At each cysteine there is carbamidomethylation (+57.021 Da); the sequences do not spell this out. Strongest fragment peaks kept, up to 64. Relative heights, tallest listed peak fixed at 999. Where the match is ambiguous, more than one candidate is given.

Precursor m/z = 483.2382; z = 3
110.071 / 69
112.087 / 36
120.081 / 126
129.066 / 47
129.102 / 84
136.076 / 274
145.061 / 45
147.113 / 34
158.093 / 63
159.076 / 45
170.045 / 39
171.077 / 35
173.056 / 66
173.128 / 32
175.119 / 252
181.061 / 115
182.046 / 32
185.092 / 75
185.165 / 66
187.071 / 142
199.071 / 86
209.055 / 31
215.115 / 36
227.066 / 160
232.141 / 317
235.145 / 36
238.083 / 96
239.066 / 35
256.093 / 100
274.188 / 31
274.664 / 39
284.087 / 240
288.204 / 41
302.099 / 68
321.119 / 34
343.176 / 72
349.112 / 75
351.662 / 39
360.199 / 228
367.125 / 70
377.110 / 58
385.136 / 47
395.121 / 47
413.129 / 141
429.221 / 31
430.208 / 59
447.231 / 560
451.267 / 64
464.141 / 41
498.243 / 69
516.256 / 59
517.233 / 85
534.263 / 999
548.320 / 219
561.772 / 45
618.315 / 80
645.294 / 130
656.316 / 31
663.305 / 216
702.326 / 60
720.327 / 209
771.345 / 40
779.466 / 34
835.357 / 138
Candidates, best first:
* DPIRCEEPYLR - 0.99
Mods: only the fixed ones | Formula: C62H98N18O20S | Calculated monoisotopic mass: 1446.6925 Da | Mass error: +0.2 ppm | Explained intensity: 18% | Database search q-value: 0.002 | Source protein: Fibulin-5 (FBLN5, Q9UBX5) | Protein positions: 316-326 | Observed mass: 1446.693 Da | Peptide ends: one end was not made by the enzyme | Order not shown by the fragments: D1-P2, R4-E6
Ion assignments: 136.076 (Imm-Y) | 175.119 (y1) | 548.320 (y4) | 618.315 (y9++) | 185.092 (a2) | 451.267 (y3) | 158.093 (y1-NH3) | 561.772 (y8++) | 288.204 (y2) | 771.345 (b6) | 274.664 (y4++) | 112.087 (Imm-R-NH3)

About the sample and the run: The sample analysed here came from Homo sapiens. The sample: material: urine; method: Orbitrap Exploris 480, FAIMS 3 compensation voltages, 180 min gradient. Proteolysis was carried out with trypsin. Fragment ions were generated by HCD.